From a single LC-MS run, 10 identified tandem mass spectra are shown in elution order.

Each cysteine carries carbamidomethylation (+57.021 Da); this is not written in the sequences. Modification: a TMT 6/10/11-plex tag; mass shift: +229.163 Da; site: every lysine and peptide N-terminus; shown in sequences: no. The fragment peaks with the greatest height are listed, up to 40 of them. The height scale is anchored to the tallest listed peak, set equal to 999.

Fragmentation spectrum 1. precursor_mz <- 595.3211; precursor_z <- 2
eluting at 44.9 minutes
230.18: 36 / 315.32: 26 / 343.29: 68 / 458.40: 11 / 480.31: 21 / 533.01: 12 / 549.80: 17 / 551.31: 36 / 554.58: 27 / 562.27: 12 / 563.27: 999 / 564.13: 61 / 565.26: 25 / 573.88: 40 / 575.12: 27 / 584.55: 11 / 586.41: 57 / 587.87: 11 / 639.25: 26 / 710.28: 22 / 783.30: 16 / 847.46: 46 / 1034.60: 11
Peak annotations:
m/z 639.25: y5
m/z 710.28: y6 +A
m/z 847.46: y7 +H
m/z 343.29: b1 +L
m/z 480.31: b2 +H
m/z 551.31: b3 +A
m/z 315.32: a1
m/z 586.41: precursor-H2O 2+
Interpretation: LHAPGM[Oxidation]YR
Reliability: good, 90%
Other possibilities: none
Error: -0.0 ppm; Backbone bonds with an ion: 3 of 7; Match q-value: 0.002; Measured neutral mass: 1188.628 Da; Order taken from the database: P4-R8

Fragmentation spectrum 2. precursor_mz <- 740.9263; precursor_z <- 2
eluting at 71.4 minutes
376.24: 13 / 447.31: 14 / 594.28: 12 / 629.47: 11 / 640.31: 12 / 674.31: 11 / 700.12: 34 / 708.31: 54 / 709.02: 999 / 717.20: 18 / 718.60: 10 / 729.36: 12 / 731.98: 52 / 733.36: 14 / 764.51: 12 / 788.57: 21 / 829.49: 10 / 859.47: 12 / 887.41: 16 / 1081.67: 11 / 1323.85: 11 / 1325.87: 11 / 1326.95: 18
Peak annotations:
m/z 376.24: y1 +K
m/z 447.31: y2 +A
m/z 788.57: b6
m/z 731.98: precursor-H2O 2+
Interpretation: GITSEAVM[Oxidation]AK
Reliability: good, 90%
Other possibilities: none
Error: +0.5 ppm; Backbone bonds with an ion: 3 of 9; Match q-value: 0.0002; Measured neutral mass: 1479.838 Da; Order taken from the database: G1-A6, V7-M8

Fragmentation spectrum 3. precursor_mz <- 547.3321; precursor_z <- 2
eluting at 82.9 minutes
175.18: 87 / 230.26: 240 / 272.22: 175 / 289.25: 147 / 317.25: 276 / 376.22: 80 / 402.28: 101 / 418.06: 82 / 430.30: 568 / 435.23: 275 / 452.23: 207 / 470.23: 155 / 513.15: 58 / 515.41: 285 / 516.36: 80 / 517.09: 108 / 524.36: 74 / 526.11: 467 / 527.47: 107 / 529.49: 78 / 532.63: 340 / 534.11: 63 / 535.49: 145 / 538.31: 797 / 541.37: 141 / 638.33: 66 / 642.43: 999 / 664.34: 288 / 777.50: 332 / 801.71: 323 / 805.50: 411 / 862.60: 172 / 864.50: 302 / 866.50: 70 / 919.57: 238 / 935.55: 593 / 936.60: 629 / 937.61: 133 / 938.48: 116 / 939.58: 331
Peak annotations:
m/z 175.18: y1 +R
m/z 452.23: y4 +YGG
m/z 664.34: y6 +LV
m/z 777.50: y7 +L
m/z 317.25: b1 +S
m/z 430.30: b2 +L
m/z 642.43: b4 +LV
m/z 805.50: b5 +Y
m/z 862.60: b6 +G
m/z 919.57: b7 +G
m/z 272.22: y3-NH3
m/z 435.23: y4-NH3
m/z 402.28: a2
m/z 515.41: a3
m/z 289.25: a1 or y3
m/z 538.31: precursor-H2O 2+
Interpretation: SLLVYGGR
Reliability: good, 90%
Other possibilities: none
Error: +0.2 ppm; Backbone bonds with an ion: 6 of 7; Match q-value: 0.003; Measured neutral mass: 1092.650 Da; Order taken from the database: L3-V4

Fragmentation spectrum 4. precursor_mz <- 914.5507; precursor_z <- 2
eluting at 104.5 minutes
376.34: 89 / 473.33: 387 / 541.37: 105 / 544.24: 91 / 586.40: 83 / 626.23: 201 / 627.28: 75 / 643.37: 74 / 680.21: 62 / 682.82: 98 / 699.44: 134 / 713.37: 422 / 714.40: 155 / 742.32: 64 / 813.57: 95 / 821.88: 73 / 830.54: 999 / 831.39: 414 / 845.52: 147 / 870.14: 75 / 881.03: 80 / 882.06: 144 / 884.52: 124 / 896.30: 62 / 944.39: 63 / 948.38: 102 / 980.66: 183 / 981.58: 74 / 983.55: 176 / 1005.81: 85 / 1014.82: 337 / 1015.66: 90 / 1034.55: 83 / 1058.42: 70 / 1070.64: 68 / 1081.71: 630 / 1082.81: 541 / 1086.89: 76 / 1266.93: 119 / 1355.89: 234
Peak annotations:
m/z 376.34: y1 +K
m/z 473.33: y2 +P
m/z 845.52: y6
m/z 1015.66: y8 +AV
m/z 643.37: b5
m/z 742.32: b6 +V
m/z 813.57: b7 +A
m/z 884.52: b8 +A
m/z 983.55: b9 +V
m/z 1070.64: b10 +S
m/z 1355.89: b13 +TLA
m/z 544.24: y3 or y9 2+
Interpretation: AVGGEVAAVSTLAPK
Reliability: firm, 99%
Other possibilities: none
Error: -0.2 ppm; Backbone bonds with an ion: 8 of 14; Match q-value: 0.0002; Measured neutral mass: 1827.087 Da; Order taken from the database: A1-E5, T11-A13

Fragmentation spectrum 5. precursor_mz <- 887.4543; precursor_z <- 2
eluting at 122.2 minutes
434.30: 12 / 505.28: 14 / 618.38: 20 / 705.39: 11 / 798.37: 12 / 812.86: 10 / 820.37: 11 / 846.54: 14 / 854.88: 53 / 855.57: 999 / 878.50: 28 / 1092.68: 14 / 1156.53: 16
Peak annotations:
m/z 434.30: b2 +GF
m/z 505.28: b3 +A
m/z 618.38: b4 +L
m/z 705.39: b5 +S
m/z 878.50: precursor-H2O 2+
Interpretation: GFALSCFQM[Oxidation]ALQR
Reliability: good, 90%
Other possibilities: none
Error: +2.0 ppm; Backbone bonds with an ion: 4 of 12; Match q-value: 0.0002; Measured neutral mass: 1772.894 Da; Order taken from the database: G1-F2, C6-R13

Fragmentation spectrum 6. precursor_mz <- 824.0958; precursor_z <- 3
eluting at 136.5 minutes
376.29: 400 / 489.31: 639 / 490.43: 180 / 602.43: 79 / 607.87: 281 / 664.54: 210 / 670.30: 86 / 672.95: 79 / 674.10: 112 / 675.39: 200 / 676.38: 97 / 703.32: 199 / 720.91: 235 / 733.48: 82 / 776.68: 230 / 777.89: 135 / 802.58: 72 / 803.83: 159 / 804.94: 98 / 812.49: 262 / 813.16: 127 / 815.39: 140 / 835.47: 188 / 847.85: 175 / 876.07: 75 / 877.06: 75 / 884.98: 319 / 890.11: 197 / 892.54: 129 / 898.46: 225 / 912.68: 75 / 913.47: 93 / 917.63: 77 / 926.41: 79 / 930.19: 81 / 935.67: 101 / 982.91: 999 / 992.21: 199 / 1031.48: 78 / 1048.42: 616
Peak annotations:
m/z 376.29: y1 +K
m/z 489.31: y2 +L
m/z 675.39: y3 +W
m/z 892.54: b6
m/z 670.30: b10 2+
m/z 812.49: b13 2+ +VDA
m/z 847.85: b14 2+ +A
m/z 898.46: b15 2+ +T
m/z 1048.42: b17 2+ +WL
m/z 982.91: b16-H2O 2+
m/z 776.68: y4 or b12 2+
m/z 490.43: y2 iso1
Interpretation: TEFSVVNGDCVDAATWLK
Reliability: good, 90%
Other possibilities: none
Error: +1.6 ppm; Backbone bonds with an ion: 7 of 17; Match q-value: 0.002; Measured neutral mass: 2469.266 Da; Order taken from the database: T1-V6, N7-C10, V11-A13

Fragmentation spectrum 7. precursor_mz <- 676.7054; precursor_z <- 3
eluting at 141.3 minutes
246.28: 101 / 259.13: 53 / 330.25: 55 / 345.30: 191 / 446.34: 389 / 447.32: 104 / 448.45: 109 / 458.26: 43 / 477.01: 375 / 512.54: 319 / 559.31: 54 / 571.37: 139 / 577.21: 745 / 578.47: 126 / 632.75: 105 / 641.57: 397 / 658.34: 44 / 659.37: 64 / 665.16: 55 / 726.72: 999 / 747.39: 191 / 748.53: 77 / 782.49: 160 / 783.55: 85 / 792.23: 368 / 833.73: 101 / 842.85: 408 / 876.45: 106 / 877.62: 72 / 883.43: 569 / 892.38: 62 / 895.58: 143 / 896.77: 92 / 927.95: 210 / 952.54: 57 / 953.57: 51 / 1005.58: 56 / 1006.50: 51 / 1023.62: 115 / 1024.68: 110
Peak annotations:
m/z 246.28: y2 +AR
m/z 345.30: y3 +V
m/z 446.34: y4 +T
m/z 747.39: y7 +AVM
m/z 876.45: y8 +E
m/z 458.26: b2 +LD
m/z 571.37: b3 +L
m/z 782.49: b5 +PN
m/z 895.58: b6 +L
m/z 448.45: b6 2+
m/z 952.54: b7 +G
m/z 477.01: b7 2+
m/z 1023.62: b8 +A
m/z 512.54: b8 2+
m/z 641.57: b10 2+ +EE
m/z 726.72: b12 2+ +AV
m/z 792.23: b13 2+ +M
m/z 842.85: b14 2+ +T
m/z 927.95: b16 2+ +VA
m/z 559.31: y5-H2O
m/z 658.34: y6-H2O
m/z 659.37: y6-NH3
m/z 833.73: b14-H2O 2+
m/z 577.21: y5 or b9 2+
m/z 447.32: y4 iso1
m/z 748.53: y7 iso1
m/z 783.55: b5 iso1
m/z 896.77: b6 iso1
Interpretation: LDLPNLGAEEAVMTVAR
Reliability: firm, 99%
Other possibilities: none
Error: +1.0 ppm; Backbone bonds with an ion: 13 of 16; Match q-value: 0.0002; Measured neutral mass: 2027.094 Da; Order taken from the database: L1-D2, P4-N5, A11-V12

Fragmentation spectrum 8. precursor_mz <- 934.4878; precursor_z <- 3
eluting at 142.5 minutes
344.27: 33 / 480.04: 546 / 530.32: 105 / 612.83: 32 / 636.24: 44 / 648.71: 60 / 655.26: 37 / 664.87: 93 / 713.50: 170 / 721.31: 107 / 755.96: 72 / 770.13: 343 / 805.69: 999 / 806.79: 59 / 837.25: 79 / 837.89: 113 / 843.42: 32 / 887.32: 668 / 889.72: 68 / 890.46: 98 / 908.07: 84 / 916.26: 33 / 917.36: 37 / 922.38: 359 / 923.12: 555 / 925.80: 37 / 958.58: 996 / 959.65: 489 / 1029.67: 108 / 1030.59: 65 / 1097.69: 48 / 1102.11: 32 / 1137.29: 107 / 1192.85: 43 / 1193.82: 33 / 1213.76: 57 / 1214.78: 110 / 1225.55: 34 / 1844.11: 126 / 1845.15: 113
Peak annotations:
m/z 530.32: y3 +GPK
m/z 958.58: y7
m/z 480.04: y7 2+
m/z 1029.67: y8 +A
m/z 1192.85: y9 +Y
m/z 917.36: y15 2+
m/z 1097.69: b7
m/z 1225.55: b8 +Q
m/z 713.50: b10 2+ +AE
m/z 770.13: b11 2+ +L
m/z 805.69: b12 2+ +A
m/z 887.32: b13 2+ +Y
m/z 1844.11: b14 +A
m/z 922.38: b14 2+
m/z 843.42: y6-H2O
m/z 959.65: y7 iso1
m/z 1030.59: y8 iso1
m/z 1193.82: y9 iso1
m/z 1845.15: b14 iso1
Interpretation: M[Oxidation]TVYDLEQAELAYAPPFSGPK
Reliability: good, 90%
Other possibilities: none
Error: +0.6 ppm; Backbone bonds with an ion: 9 of 20; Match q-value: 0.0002; Measured neutral mass: 2800.442 Da; Order taken from the database: M1-L6, A9-E10, P15-S18, G19-K21

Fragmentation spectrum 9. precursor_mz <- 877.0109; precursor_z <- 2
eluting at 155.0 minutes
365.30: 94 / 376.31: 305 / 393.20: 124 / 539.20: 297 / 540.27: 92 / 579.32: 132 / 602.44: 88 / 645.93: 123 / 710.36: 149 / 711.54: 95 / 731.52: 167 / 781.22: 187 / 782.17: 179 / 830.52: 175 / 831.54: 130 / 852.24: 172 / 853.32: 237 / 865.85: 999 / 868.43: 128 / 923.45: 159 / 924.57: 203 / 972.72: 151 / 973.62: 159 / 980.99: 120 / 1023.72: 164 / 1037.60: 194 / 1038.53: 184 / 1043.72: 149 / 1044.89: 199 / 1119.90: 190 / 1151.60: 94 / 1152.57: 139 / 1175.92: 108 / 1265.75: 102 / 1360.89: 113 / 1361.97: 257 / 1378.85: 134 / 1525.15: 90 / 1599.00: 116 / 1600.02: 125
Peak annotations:
m/z 376.31: y1 +K
m/z 602.44: y3 +LI
m/z 731.52: y4 +E
m/z 830.52: y5 +V
m/z 972.72: y7 +AA
m/z 1043.72: y8 +A
m/z 1360.89: y10 +WM
m/z 393.20: b1 +Y
m/z 579.32: b2 +W
m/z 710.36: b3 +M
m/z 923.45: b6 +AAA
m/z 1151.60: b8 +VE
m/z 365.30: a1
Interpretation: YWMAAAVELIK
Reliability: firm, 99%
Other possibilities: none
Error: +1.3 ppm; Backbone bonds with an ion: 8 of 10; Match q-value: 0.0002; Measured neutral mass: 1752.007 Da; Order taken from the database: none

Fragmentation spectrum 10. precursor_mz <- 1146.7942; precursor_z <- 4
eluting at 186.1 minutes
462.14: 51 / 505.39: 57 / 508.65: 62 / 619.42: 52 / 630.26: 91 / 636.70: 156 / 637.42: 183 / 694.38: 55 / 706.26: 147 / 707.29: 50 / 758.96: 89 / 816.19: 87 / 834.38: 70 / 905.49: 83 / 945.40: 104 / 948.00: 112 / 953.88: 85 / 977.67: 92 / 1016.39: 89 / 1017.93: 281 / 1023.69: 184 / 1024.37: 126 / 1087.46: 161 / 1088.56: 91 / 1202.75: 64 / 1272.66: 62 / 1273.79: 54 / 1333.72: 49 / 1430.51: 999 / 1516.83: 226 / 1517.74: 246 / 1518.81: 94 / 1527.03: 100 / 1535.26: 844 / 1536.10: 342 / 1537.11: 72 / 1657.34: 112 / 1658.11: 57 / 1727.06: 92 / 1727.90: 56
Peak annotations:
m/z 505.39: y4
m/z 619.42: y5 +N
m/z 706.26: y6 +S
m/z 834.38: y7 +Q
m/z 905.49: y8 +A
m/z 462.14: b2 +MT
m/z 630.26: b4 +PA
m/z 945.40: b7 +GEE
m/z 1016.39: b8 +A
m/z 508.65: b8 2+
m/z 1087.46: b9 +A
m/z 1272.66: b11 +NA
m/z 636.70: b11 2+
m/z 694.38: b12 2+ +D
m/z 758.96: b13 2+ +E
m/z 707.29: y6 iso1
m/z 1088.56: b9 iso1
m/z 1273.79: b11 iso1
Interpretation: MTPAGEEAANADEPLPFDCDYEALAAILFQQAAQSNTTQR
Reliability: good, 90%
Other possibilities: none
Error: +1.2 ppm; Backbone bonds with an ion: 13 of 39; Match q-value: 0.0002; Measured neutral mass: 4583.148 Da; Order taken from the database: M1-T2, P3-A4, G5-E7, N10-A11, P14-A32, T37-R40

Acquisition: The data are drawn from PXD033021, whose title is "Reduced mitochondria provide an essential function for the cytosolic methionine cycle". The sample was prepared from Paratrimastix pyriformis. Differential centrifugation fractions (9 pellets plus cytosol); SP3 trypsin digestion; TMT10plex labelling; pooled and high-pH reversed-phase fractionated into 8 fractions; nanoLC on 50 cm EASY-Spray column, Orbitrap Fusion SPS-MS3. Sample details: material: cells; tmt channels: differential centrifugation subcellular fractions (LOPIT). Proteolysis: trypsin. Spectra were recorded on Orbitrap Fusion using CID fragmentation. MS2 resolution: low (0.5 m/z tolerance).